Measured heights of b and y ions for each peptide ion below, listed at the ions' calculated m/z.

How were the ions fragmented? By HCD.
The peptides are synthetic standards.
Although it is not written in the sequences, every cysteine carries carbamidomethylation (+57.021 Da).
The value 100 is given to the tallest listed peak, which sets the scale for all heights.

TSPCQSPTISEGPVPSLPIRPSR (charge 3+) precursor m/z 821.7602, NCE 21
(189.09 : 40) [b(2)+]; (511.81 : 40) [y(9)++]; (746.42 : 40) [y(14)++]; (902.01 : 100) [y(17)++]
(945.53 : 80) [y(18)++]; (1009.56 : 40) [y(19)++]; (1138.10 : 100) [y(21)++]

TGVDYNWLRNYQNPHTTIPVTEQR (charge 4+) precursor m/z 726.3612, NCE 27
(159.08 : 28) [b(2)+]; (258.14 : 12) [b(3)+]; (303.18 : 8) [y(2)+]; (365.20 : 12) [y(6)++]
(373.17 : 8) [b(4)+]; (533.27 : 8) [y(4)+]; (639.84 : 8) [y(11)++]; (729.39 : 48) [y(6)+]
(751.72 : 8) [y(18)+++]; (789.74 : 12) [y(19)+++]; (790.73 : 4) [b(20)+++]; (844.09 : 28) [y(20)+++]
(882.43 : 100) [y(21)+++]; (910.11 : 12) [b(23)+++]; (915.46 : 44) [y(22)+++]; (934.46 : 40) [y(23)+++]
(943.52 : 12) [y(8)+]; (1044.57 : 12) [y(9)+]

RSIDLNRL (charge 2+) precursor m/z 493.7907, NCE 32
(132.10 : 21) [y(1)+]; (244.14 : 3) [b(2)+]; (288.20 : 3) [y(2)+]; (357.22 : 5) [b(3)+]
(402.25 : 24) [y(3)+]; (428.24 : 54) [b(7)++]; (472.25 : 100) [b(4)+]; (515.33 : 71) [y(4)+]
(585.34 : 18) [b(5)+]; (630.36 : 13) [y(5)+]; (699.38 : 22) [b(6)+]; (743.44 : 10) [y(6)+]
(830.47 : 28) [y(7)+]; (855.48 : 3) [b(7)+]

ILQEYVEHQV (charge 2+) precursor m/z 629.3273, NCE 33
(118.09 : 3) [y(1)+]; (227.18 : 46) [b(2)+]; (246.14 : 23) [y(2)+]; (355.23 : 17) [b(3)+]
(383.20 : 100) [y(3)+]; (387.69 : 4) [y(6)++]; (484.28 : 8) [b(4)+]; (512.25 : 61) [y(4)+]
(516.24 : 8) [y(8)++]; (572.79 : 3) [y(9)++]; (611.31 : 43) [y(5)+]; (774.38 : 56) [y(6)+]
(903.42 : 58) [y(7)+]; (1031.48 : 36) [y(8)+]; (1144.56 : 19) [y(9)+]

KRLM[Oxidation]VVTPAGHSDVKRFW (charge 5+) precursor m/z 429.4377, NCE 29
(205.10 : 5) [y(1)+]; (273.17 : 2) [b(4)++]; (318.68 : 5) [y(4)++]; (322.70 : 9) [b(5)++]
(352.17 : 2) [y(2)+]; (357.21 : 1) [b(10)+++]; (358.85 : 6) [y(8)+++]; (368.22 : 100) [y(5)++]
(372.23 : 13) [b(6)++]; (377.86 : 3) [y(9)+++]; (402.90 : 1) [b(11)+++]; (422.76 : 25) [b(7)++]
(425.73 : 2) [y(6)++]; (433.89 : 23) [y(11)+++]; (467.57 : 5) [y(12)+++]; (469.25 : 9) [y(7)++]
(470.25 : 13) [b(13)+++]; (508.27 : 14) [y(3)+]; (535.31 : 3) [b(10)++]; (537.78 : 12) [y(8)++]
(545.32 : 3) [b(4)+]; (566.29 : 28) [y(9)++]; (601.81 : 19) [y(10)++]; (636.36 : 17) [y(4)+]
(644.39 : 4) [b(5)+]; (650.33 : 20) [y(11)++]; (700.86 : 4) [y(12)++]; (735.43 : 3) [y(5)+]
(743.46 : 1) [b(6)+]; (844.51 : 1) [b(7)+]; (850.46 : 2) [y(6)+]; (937.49 : 7) [y(7)+]

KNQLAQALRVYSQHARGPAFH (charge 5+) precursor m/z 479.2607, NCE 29
(156.08 : 100) [y(1)+]; (186.11 : 1) [b(3)++]; (242.65 : 2) [b(4)++]; (243.15 : 3) [b(2)+]
(278.17 : 5) [b(5)++]; (298.16 : 10) [y(8)+++]; (303.15 : 6) [y(2)+]; (342.20 : 2) [b(6)++]
(371.20 : 39) [b(3)+]; (378.20 : 10) [y(7)++]; (446.73 : 26) [y(8)++]; (471.24 : 2) [y(4)+]
(484.29 : 29) [b(4)+]; (509.26 : 3) [y(13)+++]; (510.76 : 3) [y(9)++]; (512.31 : 2) [b(9)++]
(546.63 : 2) [b(14)+++]; (546.96 : 20) [y(14)+++]; (554.28 : 7) [y(10)++]; (555.32 : 13) [b(5)+]
(561.84 : 5) [b(10)++]; (570.64 : 72) [y(15)+++]; (613.32 : 76) [y(16)+++]; (635.81 : 2) [y(11)++]
(637.00 : 38) [y(17)+++]; (643.37 : 3) [b(11)++]; (674.70 : 11) [y(18)+++]; (683.38 : 3) [b(6)+]
(684.36 : 3) [y(6)+]; (686.89 : 4) [b(12)++]; (697.38 : 4) [b(19)+++]; (755.39 : 4) [y(7)+]
(819.45 : 3) [b(14)++]; (819.93 : 2) [y(14)++]

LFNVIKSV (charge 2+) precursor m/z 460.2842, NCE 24
(118.09 : 6) [y(1)+]; (205.12 : 12) [y(2)+]; (261.16 : 46) [b(2)+]; (330.21 : 2) [y(6)++]
(333.21 : 20) [y(3)+]; (375.20 : 19) [b(3)+]; (401.74 : 3) [b(7)++]; (403.74 : 5) [y(7)++]
(446.30 : 27) [y(4)+]; (474.27 : 12) [b(4)+]; (545.37 : 16) [y(5)+]; (587.36 : 5) [b(5)+]
(659.41 : 100) [y(6)+]; (802.48 : 5) [b(7)+]; (806.48 : 24) [y(7)+]

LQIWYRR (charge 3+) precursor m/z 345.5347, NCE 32
(175.12 : 100) [y(1)+]; (242.15 : 11) [b(2)+]; (247.65 : 5) [y(3)++]; (340.68 : 28) [y(4)++]
(397.23 : 58) [y(5)++]; (461.26 : 44) [y(6)++]; (494.28 : 10) [y(3)+]; (680.36 : 21) [y(4)+]

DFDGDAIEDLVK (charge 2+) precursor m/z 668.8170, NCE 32
(147.11 : 21) [y(1)+]; (246.18 : 21) [y(2)+]; (263.10 : 80) [b(2)+]; (359.27 : 24) [y(3)+]
(378.13 : 27) [b(3)+]; (435.15 : 7) [b(4)+]; (474.29 : 30) [y(4)+]; (550.18 : 6) [b(5)+]
(603.33 : 55) [y(5)+]; (621.22 : 7) [b(6)+]; (716.42 : 47) [y(6)+]; (734.30 : 3) [b(7)+]
(787.46 : 59) [y(7)+]; (902.48 : 22) [y(8)+]; (959.50 : 70) [y(9)+]; (1074.53 : 100) [y(10)+]

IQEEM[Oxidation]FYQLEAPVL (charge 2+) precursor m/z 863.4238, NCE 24
(132.10 : 1) [y(1)+]; (231.17 : 4) [y(2)+]; (242.15 : 3) [b(2)+]; (328.22 : 100) [y(3)+]
(371.19 : 3) [b(3)+]; (399.26 : 24) [y(4)+]; (500.24 : 1) [b(4)+]; (528.30 : 3) [y(5)+]
(641.39 : 7) [y(6)+]; (647.27 : 4) [b(5)+]; (769.45 : 5) [y(7)+]; (794.34 : 8) [b(6)+]
(932.51 : 2) [y(8)+]; (957.40 : 12) [b(7)+]; (1085.46 : 17) [b(8)+]; (1198.54 : 9) [b(9)+]
(1327.59 : 15) [b(10)+]; (1398.62 : 35) [b(11)+]